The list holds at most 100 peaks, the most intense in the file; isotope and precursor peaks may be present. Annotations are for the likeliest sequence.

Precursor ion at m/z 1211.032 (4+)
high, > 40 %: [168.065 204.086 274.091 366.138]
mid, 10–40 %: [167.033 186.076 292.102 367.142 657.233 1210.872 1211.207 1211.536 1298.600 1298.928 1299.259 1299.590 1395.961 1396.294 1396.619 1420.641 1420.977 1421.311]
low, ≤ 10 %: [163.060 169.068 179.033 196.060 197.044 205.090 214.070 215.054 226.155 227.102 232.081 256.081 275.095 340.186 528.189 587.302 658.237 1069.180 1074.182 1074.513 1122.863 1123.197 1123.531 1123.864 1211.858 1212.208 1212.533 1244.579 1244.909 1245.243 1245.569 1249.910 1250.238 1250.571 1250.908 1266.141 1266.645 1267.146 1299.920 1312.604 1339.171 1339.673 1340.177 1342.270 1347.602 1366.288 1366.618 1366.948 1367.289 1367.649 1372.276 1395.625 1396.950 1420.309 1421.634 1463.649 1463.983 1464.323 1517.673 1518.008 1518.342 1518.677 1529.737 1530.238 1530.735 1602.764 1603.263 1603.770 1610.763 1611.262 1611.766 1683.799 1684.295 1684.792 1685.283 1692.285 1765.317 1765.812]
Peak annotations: none
First choice: none found
Observed mass: 4840.099 Da

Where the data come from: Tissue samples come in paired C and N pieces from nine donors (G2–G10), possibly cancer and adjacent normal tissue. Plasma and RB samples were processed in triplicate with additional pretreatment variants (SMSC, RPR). The protease used was trypsin. Which fragmentation method? HCD.